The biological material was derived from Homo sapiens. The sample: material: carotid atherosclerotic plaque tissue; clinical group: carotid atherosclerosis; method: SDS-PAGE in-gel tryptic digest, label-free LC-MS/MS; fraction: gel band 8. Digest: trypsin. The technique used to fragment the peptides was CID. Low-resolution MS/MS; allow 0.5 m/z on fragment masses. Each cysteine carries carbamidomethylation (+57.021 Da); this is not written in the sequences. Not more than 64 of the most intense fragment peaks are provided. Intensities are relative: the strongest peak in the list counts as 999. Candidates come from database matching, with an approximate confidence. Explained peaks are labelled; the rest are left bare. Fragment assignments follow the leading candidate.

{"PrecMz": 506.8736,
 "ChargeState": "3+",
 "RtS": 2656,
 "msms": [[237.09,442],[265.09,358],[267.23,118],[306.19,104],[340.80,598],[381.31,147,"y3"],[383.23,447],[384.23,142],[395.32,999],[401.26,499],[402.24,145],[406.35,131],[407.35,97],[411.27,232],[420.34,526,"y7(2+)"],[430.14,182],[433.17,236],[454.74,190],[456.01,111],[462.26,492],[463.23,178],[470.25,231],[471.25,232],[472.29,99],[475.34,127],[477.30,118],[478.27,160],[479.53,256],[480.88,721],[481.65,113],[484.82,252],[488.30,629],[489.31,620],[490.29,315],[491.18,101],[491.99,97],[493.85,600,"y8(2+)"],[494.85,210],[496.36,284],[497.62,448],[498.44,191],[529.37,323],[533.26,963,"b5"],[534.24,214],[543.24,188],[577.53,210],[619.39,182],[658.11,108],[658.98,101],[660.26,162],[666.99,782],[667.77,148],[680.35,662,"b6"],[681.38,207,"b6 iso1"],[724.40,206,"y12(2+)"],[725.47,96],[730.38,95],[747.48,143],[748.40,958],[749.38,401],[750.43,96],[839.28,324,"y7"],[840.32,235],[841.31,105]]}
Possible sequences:
* AATECM(+15.99)CNLAM(+15.99)SK	high
Mods: oxidation on M6 and oxidation on M11; Formula: C57H99N17O23S4; Theoretical neutral mass: 1517.5983 Da; Precursor error: +0.5 ppm; Explained intensity: 19%; Bonds covered: 4 of 12; Protein match: Protein unc-45 homolog A (UNC45A, Q9H3U1); Species: Homo sapiens; Observed mass: 1517.599 Da; Stretches of unproven order: A2-C5, C7-A10, M11-K13